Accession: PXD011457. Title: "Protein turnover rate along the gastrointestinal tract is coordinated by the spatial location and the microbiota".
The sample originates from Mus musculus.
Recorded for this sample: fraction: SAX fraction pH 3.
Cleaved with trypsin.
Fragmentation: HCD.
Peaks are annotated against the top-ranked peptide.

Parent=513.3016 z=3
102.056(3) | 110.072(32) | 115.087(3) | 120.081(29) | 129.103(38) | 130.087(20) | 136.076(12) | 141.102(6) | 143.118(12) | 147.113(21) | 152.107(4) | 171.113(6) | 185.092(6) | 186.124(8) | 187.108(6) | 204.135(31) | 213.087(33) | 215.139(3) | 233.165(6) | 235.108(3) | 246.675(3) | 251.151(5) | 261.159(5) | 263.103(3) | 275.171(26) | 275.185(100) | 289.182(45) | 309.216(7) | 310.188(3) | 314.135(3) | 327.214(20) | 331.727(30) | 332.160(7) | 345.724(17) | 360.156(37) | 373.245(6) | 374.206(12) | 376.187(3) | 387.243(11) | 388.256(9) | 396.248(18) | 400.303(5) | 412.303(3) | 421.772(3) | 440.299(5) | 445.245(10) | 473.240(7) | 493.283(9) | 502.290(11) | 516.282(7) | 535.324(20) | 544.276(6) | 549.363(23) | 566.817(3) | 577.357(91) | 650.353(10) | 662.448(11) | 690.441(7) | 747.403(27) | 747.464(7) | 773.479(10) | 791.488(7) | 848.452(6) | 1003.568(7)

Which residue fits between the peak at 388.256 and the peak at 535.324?
The spacing of 147.068 matches phenylalanine (F), whose residue mass is 147.068.

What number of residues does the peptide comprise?
Its length is 14 residues.

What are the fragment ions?
y1 147.113; y2 204.135; y3 275.171; y4 388.256; y5 535.324; y6 650.353; y7 747.403; y7²⁺ 374.206; y8 848.452; b2 171.113; b3 327.214; b4 440.299; b5 577.357; b5²⁺ 289.182; b6 690.441; b6²⁺ 345.724; b7 791.488; b7²⁺ 396.248; b9 1003.568; b9²⁺ 502.290; y1-H2O 129.103; y1-NH3 130.087; y2-H2O 186.124; y2-NH3 187.108; b3-NH3 310.188; b7-H2O 773.479; b7-H2O²⁺ 387.243; b9-H2O²⁺ 493.283; b10-H2O²⁺ 566.817; a2 143.118; a4 412.303; a5 549.363; a6 662.448; int PD-CO 185.092; int PD 213.087; int LT 215.139; int FL-CO 233.165; int DF-CO 235.108; int IH 251.151; int FL 261.159; int DF 263.103; int TPD 314.135; int PDF 360.156; int DFL 376.187; int PDFL 473.240; int PDFLA 544.276; imm(H) 110.072; imm(F) 120.081

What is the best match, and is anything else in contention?
  GIRIHLTPDFLAGK (confidence 0.99)

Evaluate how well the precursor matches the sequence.
The computed m/z is 513.2998; the error is therefore +3.5 ppm.

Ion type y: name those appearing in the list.
y1, y2, y3, y4, y5, y6, y7 and y8.